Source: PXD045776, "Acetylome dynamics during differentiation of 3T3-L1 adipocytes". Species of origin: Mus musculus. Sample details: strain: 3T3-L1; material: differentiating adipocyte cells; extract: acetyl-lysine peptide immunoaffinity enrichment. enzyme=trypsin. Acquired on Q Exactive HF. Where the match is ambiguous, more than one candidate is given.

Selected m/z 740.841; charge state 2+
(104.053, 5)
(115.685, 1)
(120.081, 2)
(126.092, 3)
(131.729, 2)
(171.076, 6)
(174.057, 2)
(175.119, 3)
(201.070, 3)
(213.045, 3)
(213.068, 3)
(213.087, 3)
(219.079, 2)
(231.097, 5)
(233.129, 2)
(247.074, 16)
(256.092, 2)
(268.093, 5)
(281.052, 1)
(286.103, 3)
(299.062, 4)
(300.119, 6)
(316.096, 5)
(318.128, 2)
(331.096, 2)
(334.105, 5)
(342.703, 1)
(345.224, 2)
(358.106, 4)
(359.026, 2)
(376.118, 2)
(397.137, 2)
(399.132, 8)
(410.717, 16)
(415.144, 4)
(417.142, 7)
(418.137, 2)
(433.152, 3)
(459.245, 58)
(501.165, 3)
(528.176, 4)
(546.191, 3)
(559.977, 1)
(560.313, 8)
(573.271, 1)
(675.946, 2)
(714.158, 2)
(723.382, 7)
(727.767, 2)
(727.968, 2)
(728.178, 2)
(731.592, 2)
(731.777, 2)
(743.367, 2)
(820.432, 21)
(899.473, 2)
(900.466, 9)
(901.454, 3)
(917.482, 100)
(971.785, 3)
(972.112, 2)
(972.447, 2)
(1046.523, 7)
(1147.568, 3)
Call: MDSTEPPYSQK[+42.0106]R (near certain, 99%)
PTMs: acetylation on K11
Molecular formula: C62H97N17O23S
Theoretical neutral mass: 1479.6664 Da
Explained intensity: 76%
Source protein: Elongation factor 1-alpha 1 (Eef1a1, P10126)
Taxon: Mus musculus
Precursor neutral mass: 1479.667 Da
Explained peaks:
175.119  y1
345.224  y2
560.313  y4
723.382  y5
820.432  y6
410.717  y6^2
917.482  y7
459.245  y7^2
1046.523  y8
1147.568  y9
247.074  b2
334.105  b3
899.473  y7-H2O
900.466  y7-NH3
316.096  b3-H2O
417.142  b4-H2O
546.191  b5-H2O
219.079  a2
213.087  int(TE-H2O)
231.097  int(TE)
300.119  int(STE-H2O)
318.128  int(STE)
433.152  int(DSTE)
743.367  int(PPYSQK[+42.0106])
104.053  imm. M
126.092  imm. K(ac)-NH3